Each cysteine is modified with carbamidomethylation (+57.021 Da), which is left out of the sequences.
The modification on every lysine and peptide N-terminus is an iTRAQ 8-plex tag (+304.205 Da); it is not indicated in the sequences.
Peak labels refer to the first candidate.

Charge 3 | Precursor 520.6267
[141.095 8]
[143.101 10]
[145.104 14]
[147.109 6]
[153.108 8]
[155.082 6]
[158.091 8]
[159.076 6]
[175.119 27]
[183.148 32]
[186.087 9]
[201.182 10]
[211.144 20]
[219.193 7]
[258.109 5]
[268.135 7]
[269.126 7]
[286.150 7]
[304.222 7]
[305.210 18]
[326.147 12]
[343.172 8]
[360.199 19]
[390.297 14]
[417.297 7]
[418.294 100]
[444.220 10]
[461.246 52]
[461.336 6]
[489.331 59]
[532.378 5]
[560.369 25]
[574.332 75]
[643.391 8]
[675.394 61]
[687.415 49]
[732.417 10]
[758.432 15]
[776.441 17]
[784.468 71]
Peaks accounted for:
175.119,y1 +R
360.199,y3 +GQ
461.246,y4 +T
574.332,y5 +L
687.415,y6 +L
784.468,y7 +P
418.294,b1 +L
489.331,b2 +A
560.369,b3 +A
675.394,b4 +D
776.441,b5 +T
158.091,y1-NH3
286.150,y2-NH3
343.172,y3-NH3
444.220,y4-NH3
758.432,b5-H2O
390.297,a1
461.336,a2
532.378,a3
159.076,int. TG
183.148,int. PL-CO
186.087,int. GQ
211.144,int. PL
258.109,int. AAD
305.210,tag ion
Peptide call: LAADTPLLTGQR - near certain
Modified residues: only the fixed ones; Chemical formula: C61[13C]7H118N19[15N]O21; Intensity explained: 85%; Backbone bonds with an ion: 10 of 11; Measured neutral mass: 1558.858 Da; Residues whose order the peaks leave open: G10-Q11

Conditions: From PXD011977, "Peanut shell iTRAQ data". Sample organism: Arachis hypogaea. Sample details: run type: fraction series; material: shell; extract: high-pH reversed-phase peptide fraction; itraq channels: mixed treatment conditions. Digested with trypsin. The peptides were measured on TripleTOF 5600.